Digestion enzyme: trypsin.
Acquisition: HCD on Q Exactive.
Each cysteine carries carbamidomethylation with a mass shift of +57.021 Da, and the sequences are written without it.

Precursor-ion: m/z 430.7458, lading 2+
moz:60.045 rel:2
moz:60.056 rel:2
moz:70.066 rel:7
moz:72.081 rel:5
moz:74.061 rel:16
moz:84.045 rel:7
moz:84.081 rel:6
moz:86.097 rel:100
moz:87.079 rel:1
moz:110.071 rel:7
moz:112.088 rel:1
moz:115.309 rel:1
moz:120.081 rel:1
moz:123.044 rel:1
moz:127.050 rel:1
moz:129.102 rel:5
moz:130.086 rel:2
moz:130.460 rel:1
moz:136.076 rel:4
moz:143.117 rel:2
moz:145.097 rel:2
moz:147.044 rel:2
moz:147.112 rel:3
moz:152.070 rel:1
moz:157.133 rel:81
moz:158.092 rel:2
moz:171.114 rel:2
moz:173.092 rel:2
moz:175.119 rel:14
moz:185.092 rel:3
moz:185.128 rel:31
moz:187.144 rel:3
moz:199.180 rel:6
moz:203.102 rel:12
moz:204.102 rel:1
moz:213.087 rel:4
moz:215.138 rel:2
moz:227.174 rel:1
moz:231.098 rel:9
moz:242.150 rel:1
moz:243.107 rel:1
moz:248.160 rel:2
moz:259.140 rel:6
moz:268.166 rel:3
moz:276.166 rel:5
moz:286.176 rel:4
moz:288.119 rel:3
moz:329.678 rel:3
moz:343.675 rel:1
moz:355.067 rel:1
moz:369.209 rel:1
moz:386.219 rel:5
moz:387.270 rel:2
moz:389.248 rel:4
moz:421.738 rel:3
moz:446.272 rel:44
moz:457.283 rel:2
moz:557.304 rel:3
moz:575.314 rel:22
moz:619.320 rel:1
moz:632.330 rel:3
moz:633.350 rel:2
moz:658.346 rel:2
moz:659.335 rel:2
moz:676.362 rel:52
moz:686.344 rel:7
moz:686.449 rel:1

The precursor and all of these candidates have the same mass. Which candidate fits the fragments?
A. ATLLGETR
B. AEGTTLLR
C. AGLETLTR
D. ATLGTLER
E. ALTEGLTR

ALTEGLTR, candidate E.

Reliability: very high, 99%
Ion assignments:
  74.061 Imm-T
  84.045 Imm-E-H2O
  86.097 Imm-L/I
  112.088 Imm-R-NH3
  143.117 internal GL-CO
  157.133 a2
  158.092 y1-NH3
  171.114 internal GL
  175.119 y1
  185.128 b2
  187.144 internal LT-CO
  203.102 internal TE-CO
  213.087 internal TE-H2O
  215.138 internal LT
  231.098 internal TE
  259.140 y2-NH3
  268.166 b3-H2O
  276.166 y2
  286.176 b3
  288.119 internal TEG
  329.678 y6-H2O^2
  386.219 y7-H2O^2
  389.248 y3
  421.738 p-H2O^2
  446.272 y4
  557.304 y5-H2O
  575.314 y5
  658.346 y6-H2O
  659.335 y6-NH3
  676.362 y6